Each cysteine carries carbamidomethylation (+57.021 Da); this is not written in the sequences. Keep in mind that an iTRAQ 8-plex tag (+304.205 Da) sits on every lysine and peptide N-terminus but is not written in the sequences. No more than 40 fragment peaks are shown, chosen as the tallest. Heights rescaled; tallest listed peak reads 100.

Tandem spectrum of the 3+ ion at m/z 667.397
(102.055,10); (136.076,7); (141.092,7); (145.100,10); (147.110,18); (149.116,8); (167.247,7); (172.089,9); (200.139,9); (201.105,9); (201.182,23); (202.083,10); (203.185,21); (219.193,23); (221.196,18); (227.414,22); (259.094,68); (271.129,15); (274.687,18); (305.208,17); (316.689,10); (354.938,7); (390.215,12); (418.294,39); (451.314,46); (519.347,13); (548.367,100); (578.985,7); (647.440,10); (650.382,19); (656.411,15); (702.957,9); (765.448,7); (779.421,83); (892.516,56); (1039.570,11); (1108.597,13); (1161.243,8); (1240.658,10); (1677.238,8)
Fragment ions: 451.314 = y1 | 548.367 = y2 | 274.687 = y2^2 | 647.440 = y3 | 418.294 = b1 | 519.347 = b2 | 650.382 = b3 | 779.421 = b4 | 892.516 = b5 | 1039.570 = b6 | 1240.658 = b8 | 1108.597 = b7-H2O | 102.055 = imm. E | 305.208 = intact tag
Best hit: ITMELFSNIVPK, probability 99%
Elemental formula: C78[13C]14H154N20[15N]2O24S
Calculated mass: 1999.1637 Da
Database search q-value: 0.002

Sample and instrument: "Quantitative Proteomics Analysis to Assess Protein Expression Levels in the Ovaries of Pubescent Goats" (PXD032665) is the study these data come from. Origin (species): Capra hircus. The sample: strain: Anhui white goat; material: ovary; itraq mix: prepubertal and pubertal ovaries. enzyme=trypsin. Spectrometer: Q Exactive HF.